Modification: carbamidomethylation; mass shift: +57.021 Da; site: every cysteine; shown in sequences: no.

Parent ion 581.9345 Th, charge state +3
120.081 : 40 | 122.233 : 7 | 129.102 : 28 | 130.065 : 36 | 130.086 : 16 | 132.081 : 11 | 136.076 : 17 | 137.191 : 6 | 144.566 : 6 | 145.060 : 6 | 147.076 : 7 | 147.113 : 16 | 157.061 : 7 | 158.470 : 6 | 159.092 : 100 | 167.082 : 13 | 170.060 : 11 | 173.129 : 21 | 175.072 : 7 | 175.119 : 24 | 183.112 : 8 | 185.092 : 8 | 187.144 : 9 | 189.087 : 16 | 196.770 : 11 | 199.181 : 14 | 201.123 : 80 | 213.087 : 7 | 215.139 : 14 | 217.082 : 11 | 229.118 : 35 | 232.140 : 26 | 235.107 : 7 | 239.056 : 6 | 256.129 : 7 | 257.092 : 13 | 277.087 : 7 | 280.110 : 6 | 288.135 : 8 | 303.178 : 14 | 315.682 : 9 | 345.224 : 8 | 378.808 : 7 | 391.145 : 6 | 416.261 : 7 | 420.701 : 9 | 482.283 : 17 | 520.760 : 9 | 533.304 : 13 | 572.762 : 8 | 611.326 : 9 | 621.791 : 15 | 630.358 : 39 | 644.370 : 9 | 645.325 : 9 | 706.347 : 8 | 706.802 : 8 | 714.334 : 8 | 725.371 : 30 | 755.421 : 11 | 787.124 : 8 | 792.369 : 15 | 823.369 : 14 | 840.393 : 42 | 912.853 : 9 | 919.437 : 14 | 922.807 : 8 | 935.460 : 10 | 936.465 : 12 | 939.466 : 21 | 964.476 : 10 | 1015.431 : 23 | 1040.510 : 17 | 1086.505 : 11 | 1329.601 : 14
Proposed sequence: VEWSSDTVDNEHLGR, 99%
Theoretical neutral mass: 1742.7860 Da
Intensity explained: 45%
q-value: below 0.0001
Taxon: Dicentrarchus labrax
Measured neutral mass: 1742.782 Da
Order taken from the database: V1-E2, S5-D6
Matched peaks:
ion	m/z
int(SS-28)	147.076
int(SS-18)	157.061
immonium W	159.092
int(SS)	175.072
y1	175.119
int(DT-28)	189.087
a2	201.123
int(DT)	217.082
b2	229.118
y2	232.140
y3	345.224
int(SSDT)	391.145
y7^2+	420.701
y4	482.283
y9^2+	520.760
y5	611.326
y11^2+	621.791
y6	725.371
y7-17	823.369
y7	840.393
y8	939.466
y9	1040.510
y12	1329.601

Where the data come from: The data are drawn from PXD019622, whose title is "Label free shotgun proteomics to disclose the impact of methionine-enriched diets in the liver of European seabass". Species of origin: Dicentrarchus labrax. Experimental condition: material: liver; time: 85 days of feeding. The proteins had been digested by trypsin. Acquired on Q Exactive.